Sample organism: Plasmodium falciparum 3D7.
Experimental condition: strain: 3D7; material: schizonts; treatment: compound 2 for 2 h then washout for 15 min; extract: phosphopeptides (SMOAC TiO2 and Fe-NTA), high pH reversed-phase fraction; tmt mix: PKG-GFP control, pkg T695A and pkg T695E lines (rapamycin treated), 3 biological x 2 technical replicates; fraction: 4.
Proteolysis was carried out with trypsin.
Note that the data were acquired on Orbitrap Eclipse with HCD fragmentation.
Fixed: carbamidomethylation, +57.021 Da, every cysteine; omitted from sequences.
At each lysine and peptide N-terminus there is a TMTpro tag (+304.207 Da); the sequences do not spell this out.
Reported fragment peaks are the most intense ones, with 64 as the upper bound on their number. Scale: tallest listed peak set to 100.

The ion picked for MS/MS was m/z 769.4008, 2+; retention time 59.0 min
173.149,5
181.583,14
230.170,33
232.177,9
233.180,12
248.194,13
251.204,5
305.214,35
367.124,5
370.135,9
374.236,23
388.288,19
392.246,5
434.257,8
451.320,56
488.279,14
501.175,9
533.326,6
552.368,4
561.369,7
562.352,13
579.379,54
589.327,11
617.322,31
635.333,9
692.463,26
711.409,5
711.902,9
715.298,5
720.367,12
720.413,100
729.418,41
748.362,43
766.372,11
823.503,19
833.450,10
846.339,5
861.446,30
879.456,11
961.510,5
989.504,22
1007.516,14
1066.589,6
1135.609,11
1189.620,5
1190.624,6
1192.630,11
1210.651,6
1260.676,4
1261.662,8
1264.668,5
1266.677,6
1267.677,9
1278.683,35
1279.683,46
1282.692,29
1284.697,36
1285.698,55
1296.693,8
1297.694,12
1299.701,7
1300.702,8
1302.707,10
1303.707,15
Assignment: S[Phospho]NEMIQK
Est. probability: 0.99
Competing matches: none close
Mods: phosphorylation on S1
Calculated monoisotopic mass: 1536.7868 Da
Precursor mass error: +0.1 ppm
Cleavages seen: 5 of 6
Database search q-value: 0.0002
Taxon: Plasmodium falciparum
Observed mass: 1536.787 Da
Peak labels: prec-H3PO4^2 720.413, y1 451.320, y2 579.379, b4-H3PO4 748.362, tag ion 305.214, b3-H3PO4 617.322, b5-H3PO4 861.446, y3 692.463, b6-H3PO4 989.504, y4 823.503, b2-H3PO4 488.279, y2-NH3 562.352, y2-H2O 561.369, y6 1066.589, b3 715.298, b4 846.339